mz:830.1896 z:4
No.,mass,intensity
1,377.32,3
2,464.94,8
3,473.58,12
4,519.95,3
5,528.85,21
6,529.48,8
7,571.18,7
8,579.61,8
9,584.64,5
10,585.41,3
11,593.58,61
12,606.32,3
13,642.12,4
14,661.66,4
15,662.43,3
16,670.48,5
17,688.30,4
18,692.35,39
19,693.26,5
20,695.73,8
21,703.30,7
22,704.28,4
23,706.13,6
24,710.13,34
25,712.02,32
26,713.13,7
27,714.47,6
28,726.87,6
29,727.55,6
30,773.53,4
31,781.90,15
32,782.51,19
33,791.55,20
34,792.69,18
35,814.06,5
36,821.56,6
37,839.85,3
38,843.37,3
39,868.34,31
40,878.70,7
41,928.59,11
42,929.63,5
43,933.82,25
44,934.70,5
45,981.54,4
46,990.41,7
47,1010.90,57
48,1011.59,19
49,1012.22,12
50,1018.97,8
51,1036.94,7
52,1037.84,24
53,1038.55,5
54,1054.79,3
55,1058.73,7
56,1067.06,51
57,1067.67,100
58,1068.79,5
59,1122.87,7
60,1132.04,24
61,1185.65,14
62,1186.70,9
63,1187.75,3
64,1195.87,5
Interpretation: [+229.1629]-FLATEHQEPGLMGDGMYNQVRPQIK[+229.1629] (confidence 90%)
PTMs: a TMT 6/10/11-plex tag on the N-terminus and a TMT 6/10/11-plex tag on K25; Formula: C141[13C]8H235N37[15N]2O42S2; Intensity explained: 42%; Measured neutral mass: 3316.729 Da
Fragment assignments: b1+ at 377.32, b6++ at 464.94, b7++ at 528.85, b8++ at 593.58, y17+++ at 712.02, y4+ at 714.47, b5-H2O+ at 773.53, y11++ at 781.90, b5+ at 791.55, y13++ at 868.34, b14++ at 878.70, b6+ at 928.59, b6+ isotope at 929.63, y14++ at 933.82, y16++ at 1018.97, b7-H2O+ at 1038.55, y17++ at 1067.06, y18++ at 1132.04, b8+ at 1185.65, b8+ isotope at 1186.70, y19++ at 1195.87

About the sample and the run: Sample origin: Homo sapiens. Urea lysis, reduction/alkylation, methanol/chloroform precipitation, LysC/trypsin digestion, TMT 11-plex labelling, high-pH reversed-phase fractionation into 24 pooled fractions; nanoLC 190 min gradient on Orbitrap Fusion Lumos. Experimental condition: run type: fraction series; strain: Jurkat; material: cells; health: T-cell acute lymphoblastic leukemia cell line; time: 4 hours; tmt channels: vehicle (DMSO) x3, ALV1 1 µM, ALV2 1 µM; fraction: 21. The digestion used trypsin. Acquired on Orbitrap Fusion Lumos with CID. MS2 resolution: low (0.5 m/z tolerance).